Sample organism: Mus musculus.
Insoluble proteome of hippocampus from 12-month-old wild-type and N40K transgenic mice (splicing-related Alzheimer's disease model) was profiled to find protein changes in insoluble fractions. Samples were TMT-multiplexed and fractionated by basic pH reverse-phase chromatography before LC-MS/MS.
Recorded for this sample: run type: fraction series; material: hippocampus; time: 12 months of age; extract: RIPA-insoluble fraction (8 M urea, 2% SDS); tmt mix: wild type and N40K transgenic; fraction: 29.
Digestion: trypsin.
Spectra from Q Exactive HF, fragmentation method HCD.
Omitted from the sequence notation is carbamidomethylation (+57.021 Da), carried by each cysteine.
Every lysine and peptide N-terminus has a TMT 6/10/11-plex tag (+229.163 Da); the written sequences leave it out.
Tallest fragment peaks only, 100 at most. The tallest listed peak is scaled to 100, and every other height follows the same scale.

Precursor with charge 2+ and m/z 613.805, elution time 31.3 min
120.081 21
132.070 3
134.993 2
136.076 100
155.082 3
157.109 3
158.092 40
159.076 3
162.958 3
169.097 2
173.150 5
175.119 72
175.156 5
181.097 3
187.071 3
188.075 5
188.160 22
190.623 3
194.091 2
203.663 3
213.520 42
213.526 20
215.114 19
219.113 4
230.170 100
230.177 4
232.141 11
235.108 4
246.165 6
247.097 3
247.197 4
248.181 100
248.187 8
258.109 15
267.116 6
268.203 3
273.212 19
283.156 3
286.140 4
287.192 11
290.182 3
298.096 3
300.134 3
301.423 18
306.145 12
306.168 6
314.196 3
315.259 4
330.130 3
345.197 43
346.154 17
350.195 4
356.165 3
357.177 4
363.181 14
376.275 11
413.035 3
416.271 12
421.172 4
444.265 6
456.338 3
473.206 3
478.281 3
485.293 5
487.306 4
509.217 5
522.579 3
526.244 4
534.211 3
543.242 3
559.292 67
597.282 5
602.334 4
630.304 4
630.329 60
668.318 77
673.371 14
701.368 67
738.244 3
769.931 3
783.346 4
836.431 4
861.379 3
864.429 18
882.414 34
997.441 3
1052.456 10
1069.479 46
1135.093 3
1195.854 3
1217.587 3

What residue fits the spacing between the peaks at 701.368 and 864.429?
The residue matching the gap of 163.061 is tyrosine (Y), residue mass 163.063.

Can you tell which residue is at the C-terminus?
R (arginine).

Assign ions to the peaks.
175.119 is y1 | 232.141 is y2 | 363.181 is y3 | 526.244 is y4 | 597.282 is y5 | 668.318 is y6 | 783.346 is y7 | 882.414 is y8 | 345.197 is b1 | 444.265 is b2 | 559.292 is b3 | 630.329 is b4 | 701.368 is b5 | 864.429 is b6 | 157.109 is y1-H2O | 158.092 is y1-NH3 | 215.114 is y2-NH3 | 346.154 is y3-NH3 | 509.217 is y4-NH3 | 416.271 is a2 | 602.334 is a4 | 673.371 is a5 | 836.431 is a6 | 159.076 is int. DA-CO | 187.071 is int. DA | 235.108 is int. AY | 258.109 is int. DAA | 286.140 is int. VDA | 306.145 is int. AAY | 357.177 is int. VDAA | 421.172 is int. DAAY | 136.076 is imm. Y | 230.170 is tag ion

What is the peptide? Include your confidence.
1) DVDAAYMGR 0.99

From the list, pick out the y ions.
y1, y2, y3, y4, y5, y6, y7 and y8.

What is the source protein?
Keratin, type II cytoskeletal 79 (Krt79, Q8VED5), residues 250 to 258.

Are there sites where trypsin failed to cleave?
No missed cleavages.